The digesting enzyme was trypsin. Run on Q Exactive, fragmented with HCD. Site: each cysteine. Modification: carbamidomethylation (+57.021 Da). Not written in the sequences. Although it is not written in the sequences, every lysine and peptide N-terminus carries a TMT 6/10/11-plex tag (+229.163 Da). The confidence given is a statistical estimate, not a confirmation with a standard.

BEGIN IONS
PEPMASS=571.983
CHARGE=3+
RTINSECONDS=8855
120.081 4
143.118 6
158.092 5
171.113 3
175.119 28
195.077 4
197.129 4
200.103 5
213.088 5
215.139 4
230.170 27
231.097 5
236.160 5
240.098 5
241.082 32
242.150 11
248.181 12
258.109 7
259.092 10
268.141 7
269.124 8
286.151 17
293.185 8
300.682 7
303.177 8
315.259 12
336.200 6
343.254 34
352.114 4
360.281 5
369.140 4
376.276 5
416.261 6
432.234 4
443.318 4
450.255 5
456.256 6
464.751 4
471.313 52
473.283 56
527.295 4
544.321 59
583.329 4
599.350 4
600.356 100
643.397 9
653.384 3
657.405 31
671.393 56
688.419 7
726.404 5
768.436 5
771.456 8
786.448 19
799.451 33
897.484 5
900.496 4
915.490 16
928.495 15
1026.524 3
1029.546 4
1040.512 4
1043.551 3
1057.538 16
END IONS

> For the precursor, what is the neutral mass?
Evaluating 3 × (m/z − 1.00728) gives 1712.927 Da.

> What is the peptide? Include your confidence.
LQEAQEELAGLQR
Reliability: 0.99

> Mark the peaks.
b3 = 600.356 | y5 = 544.321 | b4 = 671.393 | y4 = 473.283 | b2 = 471.313 | b1 = 343.254 | b5 = 799.451 | internal-EE-H2O = 241.082 | y6 = 657.405 | y1 = 175.119 | whole tag = 230.170 | y7 = 786.448 | y2-NH3 = 286.151 | y8 = 915.490 | b7 = 1057.538 | b6 = 928.495 | a1 = 315.259 | internal-LQ = 242.150 | internal-EE = 259.092 | a4 = 643.397 | a5 = 771.456 | y2 = 303.177 | internal-QE = 258.109 | internal-GL-CO = 143.118 | y3 = 416.261 | y4-NH3 = 456.256 | y7-H2O = 768.436 | internal-AQ = 200.103 | internal-QE-H2O = 240.098 | y1-NH3 = 158.092 | internal-EE-CO = 231.097 | y8-H2O = 897.484 | b7-NH3 = 1040.512 | a7 = 1029.546 | a6 = 900.496 | a2 = 443.318 | y5-NH3 = 527.295 | b3-NH3 = 583.329 | y9-NH3 = 1026.524 | internal-GL = 171.113 | b4-H2O = 653.384 | y9 = 1043.551

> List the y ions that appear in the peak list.
y1, y2, y3, y4, y5, y6, y7, y8 and y9.

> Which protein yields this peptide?
CAP-Gly domain-containing linker protein 2 (CLIP2, Q9UDT6), residues 689 to 701.

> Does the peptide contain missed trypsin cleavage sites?
None.